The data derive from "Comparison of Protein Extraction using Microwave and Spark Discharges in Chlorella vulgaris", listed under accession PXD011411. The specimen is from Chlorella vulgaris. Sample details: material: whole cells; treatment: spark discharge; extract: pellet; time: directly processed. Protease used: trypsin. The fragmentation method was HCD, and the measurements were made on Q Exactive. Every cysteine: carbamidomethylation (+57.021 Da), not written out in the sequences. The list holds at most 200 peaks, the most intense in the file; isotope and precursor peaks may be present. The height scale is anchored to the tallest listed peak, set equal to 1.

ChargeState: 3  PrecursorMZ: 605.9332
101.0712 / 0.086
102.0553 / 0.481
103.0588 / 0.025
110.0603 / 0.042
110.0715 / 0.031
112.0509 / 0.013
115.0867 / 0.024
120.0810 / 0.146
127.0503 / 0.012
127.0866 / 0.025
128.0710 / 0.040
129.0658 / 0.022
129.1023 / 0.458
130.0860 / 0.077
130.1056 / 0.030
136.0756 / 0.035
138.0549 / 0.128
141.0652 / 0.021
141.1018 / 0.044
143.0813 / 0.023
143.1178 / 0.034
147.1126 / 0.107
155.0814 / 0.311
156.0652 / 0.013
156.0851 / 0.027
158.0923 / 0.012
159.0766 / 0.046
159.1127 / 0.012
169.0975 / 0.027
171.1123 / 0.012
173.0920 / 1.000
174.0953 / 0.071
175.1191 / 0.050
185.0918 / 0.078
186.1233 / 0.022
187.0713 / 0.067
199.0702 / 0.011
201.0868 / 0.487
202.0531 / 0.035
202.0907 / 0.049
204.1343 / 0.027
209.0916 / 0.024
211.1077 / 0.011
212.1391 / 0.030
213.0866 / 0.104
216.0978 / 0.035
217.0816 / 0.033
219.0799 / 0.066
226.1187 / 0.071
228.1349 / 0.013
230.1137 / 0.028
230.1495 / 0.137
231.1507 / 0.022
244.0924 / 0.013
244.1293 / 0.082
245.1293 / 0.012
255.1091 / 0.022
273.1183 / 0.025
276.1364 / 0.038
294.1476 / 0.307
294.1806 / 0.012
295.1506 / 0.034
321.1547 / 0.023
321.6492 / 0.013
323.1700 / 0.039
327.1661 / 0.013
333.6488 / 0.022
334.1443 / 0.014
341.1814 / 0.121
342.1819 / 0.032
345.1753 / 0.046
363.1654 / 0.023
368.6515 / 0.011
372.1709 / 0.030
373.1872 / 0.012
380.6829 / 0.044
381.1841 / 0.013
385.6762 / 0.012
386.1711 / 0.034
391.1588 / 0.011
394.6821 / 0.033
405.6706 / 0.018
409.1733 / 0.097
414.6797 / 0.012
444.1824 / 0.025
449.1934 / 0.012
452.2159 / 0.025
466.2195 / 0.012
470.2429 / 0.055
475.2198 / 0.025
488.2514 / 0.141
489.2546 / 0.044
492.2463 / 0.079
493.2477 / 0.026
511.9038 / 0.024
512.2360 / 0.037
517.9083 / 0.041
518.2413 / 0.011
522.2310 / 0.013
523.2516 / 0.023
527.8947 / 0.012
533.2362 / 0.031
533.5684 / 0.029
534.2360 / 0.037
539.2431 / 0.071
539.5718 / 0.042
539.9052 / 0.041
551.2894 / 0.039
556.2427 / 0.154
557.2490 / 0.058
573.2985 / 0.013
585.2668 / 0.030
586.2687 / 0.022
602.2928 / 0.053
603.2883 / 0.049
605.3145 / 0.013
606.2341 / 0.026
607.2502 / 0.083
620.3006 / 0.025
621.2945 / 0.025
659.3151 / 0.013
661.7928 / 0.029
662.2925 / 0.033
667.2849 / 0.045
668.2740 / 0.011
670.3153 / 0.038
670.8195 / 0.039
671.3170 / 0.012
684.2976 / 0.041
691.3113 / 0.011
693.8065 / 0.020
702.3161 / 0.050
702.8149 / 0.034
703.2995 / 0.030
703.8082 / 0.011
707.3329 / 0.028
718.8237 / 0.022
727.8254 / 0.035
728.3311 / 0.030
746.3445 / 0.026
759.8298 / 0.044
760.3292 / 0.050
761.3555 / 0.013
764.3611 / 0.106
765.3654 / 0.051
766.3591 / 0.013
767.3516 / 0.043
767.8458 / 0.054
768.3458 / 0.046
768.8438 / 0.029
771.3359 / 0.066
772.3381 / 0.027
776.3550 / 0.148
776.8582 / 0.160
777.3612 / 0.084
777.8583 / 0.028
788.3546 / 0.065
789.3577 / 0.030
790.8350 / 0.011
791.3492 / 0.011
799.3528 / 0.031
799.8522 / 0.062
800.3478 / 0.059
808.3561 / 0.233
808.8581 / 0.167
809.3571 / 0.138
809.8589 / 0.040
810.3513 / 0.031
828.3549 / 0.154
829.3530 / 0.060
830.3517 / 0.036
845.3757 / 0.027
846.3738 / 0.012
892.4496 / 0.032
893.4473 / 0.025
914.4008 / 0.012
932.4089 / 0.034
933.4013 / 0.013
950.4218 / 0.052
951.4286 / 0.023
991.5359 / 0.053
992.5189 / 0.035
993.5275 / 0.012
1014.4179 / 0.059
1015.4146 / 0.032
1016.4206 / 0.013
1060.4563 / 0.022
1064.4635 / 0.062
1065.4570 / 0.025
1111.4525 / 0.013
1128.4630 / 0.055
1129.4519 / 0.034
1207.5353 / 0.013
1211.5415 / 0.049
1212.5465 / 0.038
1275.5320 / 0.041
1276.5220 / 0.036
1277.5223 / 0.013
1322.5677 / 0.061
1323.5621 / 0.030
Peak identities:
147.1126  y1 +K
294.1476  y2 +M(ox)
409.1733  y3 +D
556.2427  y4 +F
684.2976  y5 +Q
771.3359  y6 +S
386.1711  y6++
828.3549  y7 +G
414.6797  y7++
1014.4179  y9 +GE
1128.4630  y10 +N
1275.5320  y11 +F
702.3161  y12++ +K
759.8298  y13++ +D
808.3561  y14++ +P
539.2431  y14+++
201.0868  b2 +AE
129.1023  y1-H2O
130.0860  y1-NH3
230.1495  y2-CH4SO
276.1364  y2-H2O
345.1753  y3-CH4SO
492.2463  y4-CH4SO
620.3006  y5-CH4SO
333.6488  y5-H2O++
334.1443  y5-NH3++
707.3329  y6-CH4SO
764.3611  y7-CH4SO
950.4218  y9-CH4SO
1064.4635  y10-CH4SO
693.8065  y12-NH3++
727.8254  y13-CH4SO++
776.3550  y14-CH4SO++
799.3528  y14-H2O++
523.2516  b5-H2O
670.3153  b6-H2O
173.0920  a2
244.0924  GEG internal
255.1091  GSQ-H2O internal
273.1183  GSQ internal
341.1814  PDK internal
363.1654  SQF internal
391.1588  QFD internal
488.2514  PDKF internal
602.2928  PDKFN internal
659.3151  PDKFNG internal
101.0712  imm(Q)
102.0553  imm(E)
120.0810  imm(F)
103.0588  imm(E) iso1
130.1056  y1-H2O iso1
174.0953  a2 iso1
202.0907  b2 iso1
231.1507  y2-CH4SO iso1
295.1506  y2 iso1
342.1819  PDK internal iso1
489.2546  PDKF internal iso1
493.2477  y4-CH4SO iso1
557.2490  y4 iso1
671.3170  b6-H2O iso1
702.8149  y12++ iso1
728.3311  y13-CH4SO++ iso1
760.3292  y13++ iso1
765.3654  y7-CH4SO iso1
772.3381  y6 iso1
776.8582  y14-CH4SO++ iso1
777.3612  y14-CH4SO++ iso2
777.8583  y14-CH4SO++ iso3
808.8581  y14++ iso1
809.3571  y14++ iso2
809.8589  y14++ iso3
829.3530  y7 iso1
830.3517  y7 iso2
951.4286  y9-CH4SO iso1
1015.4146  y9 iso1
1016.4206  y9 iso2
Suggested sequence: AEPDKFNGEGSQFDM(ox)K
Match probability: 99%
Modifications: oxidation on M15
Precursor mass error: -0.2 ppm
Bonds covered: 13 of 15
Protein: Uncharacterized protein (D9Q98_009634, A0A9D4TES0)
Protein's organism: Chlorella vulgaris
Cleavage: one end was not made by the enzyme